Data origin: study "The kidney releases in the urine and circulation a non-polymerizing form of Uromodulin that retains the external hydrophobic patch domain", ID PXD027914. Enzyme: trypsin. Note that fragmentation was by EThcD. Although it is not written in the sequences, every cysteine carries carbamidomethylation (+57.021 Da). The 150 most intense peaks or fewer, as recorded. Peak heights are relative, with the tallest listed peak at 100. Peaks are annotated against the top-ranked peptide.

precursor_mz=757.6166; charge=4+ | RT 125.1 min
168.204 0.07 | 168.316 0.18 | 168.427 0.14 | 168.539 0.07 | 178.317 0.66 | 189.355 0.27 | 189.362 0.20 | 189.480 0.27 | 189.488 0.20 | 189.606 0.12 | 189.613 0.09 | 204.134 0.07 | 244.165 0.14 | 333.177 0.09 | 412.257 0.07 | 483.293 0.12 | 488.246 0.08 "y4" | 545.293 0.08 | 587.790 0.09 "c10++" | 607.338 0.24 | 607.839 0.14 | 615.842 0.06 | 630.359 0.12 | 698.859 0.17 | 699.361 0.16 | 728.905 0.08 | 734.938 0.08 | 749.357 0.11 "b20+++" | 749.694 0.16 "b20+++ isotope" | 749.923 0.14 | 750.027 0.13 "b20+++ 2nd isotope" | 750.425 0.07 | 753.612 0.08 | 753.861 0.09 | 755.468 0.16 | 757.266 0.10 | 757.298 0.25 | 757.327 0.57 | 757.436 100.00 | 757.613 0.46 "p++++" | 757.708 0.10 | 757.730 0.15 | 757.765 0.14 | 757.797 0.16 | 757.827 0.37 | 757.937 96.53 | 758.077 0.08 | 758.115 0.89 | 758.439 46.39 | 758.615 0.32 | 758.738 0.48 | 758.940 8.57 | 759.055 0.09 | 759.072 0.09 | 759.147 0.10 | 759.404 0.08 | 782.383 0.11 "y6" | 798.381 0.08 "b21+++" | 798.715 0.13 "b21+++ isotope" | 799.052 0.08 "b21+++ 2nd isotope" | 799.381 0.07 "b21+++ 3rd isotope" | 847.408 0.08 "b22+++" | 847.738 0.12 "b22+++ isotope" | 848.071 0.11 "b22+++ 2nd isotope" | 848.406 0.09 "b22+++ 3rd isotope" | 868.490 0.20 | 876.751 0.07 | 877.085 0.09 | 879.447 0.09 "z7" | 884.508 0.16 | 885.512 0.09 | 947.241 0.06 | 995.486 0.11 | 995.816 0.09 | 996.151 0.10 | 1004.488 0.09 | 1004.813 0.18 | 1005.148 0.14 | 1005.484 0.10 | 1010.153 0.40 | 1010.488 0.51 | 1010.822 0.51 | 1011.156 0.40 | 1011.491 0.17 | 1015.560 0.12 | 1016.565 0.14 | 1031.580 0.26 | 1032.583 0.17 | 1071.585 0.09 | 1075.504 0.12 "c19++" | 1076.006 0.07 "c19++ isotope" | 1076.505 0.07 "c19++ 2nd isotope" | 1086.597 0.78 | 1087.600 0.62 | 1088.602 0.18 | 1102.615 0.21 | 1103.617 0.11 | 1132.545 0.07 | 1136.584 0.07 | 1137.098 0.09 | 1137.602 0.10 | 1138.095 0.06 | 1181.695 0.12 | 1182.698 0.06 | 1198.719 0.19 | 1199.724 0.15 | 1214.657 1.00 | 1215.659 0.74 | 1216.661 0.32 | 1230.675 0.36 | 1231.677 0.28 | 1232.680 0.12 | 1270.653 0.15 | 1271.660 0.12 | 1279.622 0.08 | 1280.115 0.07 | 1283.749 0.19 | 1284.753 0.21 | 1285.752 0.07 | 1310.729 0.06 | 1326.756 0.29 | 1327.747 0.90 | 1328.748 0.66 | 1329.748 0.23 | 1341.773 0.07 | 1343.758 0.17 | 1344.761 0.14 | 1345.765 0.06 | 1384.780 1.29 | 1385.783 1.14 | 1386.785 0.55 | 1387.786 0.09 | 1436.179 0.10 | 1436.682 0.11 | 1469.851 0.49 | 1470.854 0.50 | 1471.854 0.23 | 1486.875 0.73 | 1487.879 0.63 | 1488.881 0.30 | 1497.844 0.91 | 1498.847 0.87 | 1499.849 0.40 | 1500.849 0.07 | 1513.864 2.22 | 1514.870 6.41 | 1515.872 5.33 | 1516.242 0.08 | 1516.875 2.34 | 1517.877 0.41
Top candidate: M(+15.99)M(+15.99)RPGEPPTKDAAETLFNNLFFSPER
Conf.: 90%
Modifications: oxidation on M1 and oxidation on M2 | Molecular formula: C133H203N35O42S2 | Mass error: +3.5 ppm | Bonds covered: 5 of 25 | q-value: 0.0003 | Observed mass: 3026.437 Da | Order not shown by the fragments: M1-K10, D11-N19, S23-R26
Likely co-fragmented peptide: LGIQAFEPVLIEGK [z=2] - 204.134 is y2, 333.177 is y3, 412.257 is b4, 483.293 is b5, 630.359 is b6, 755.468 is y7, 759.404 is b7, 884.508 is y8, 1031.580 is y9, 1102.615 is y10, 1181.695 is b11, 1230.675 is y11, 1310.729 is b12, 1343.758 is y12